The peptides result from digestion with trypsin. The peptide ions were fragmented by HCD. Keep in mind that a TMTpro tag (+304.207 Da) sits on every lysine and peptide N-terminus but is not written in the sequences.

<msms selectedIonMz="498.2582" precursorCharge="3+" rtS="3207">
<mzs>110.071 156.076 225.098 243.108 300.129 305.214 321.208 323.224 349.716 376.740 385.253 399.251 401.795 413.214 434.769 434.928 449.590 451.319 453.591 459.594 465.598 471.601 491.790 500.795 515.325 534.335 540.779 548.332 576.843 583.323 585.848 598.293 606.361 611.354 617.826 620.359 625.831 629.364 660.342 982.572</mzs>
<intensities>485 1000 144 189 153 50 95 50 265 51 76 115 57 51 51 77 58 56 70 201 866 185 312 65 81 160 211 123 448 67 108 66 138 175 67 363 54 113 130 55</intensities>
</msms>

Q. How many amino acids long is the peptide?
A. It contains 11 residues.

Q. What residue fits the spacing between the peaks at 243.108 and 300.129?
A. The gap is 57.021, which matches glycine (G), residue mass 57.021.

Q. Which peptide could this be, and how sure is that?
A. RAPS(+79.97)VANIGSH
ID confidence: confident

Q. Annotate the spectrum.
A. y_1 (156.076), y_2 (243.108), y_3 (300.129), y_4 (413.214), y_6 (598.293), b_7^2+ (540.779), b_9^2+ (625.831), y_2-H2O (225.098), b_2-NH3 (515.325), b_4-H3PO4^2+ (349.716), b_5-H3PO4^2+ (399.251), b_6-H3PO4^2+ (434.769), b_7-H3PO4 (982.572), b_7-H3PO4^2+ (491.790), b_8-H3PO4^2+ (548.332), b_9-H3PO4^2+ (576.843), b_10-H3PO4^2+ (620.359), b_10-H2O^2+ (660.342), precursor-H3PO4^3+ (465.598), immonium H (110.071), tag ion (305.214)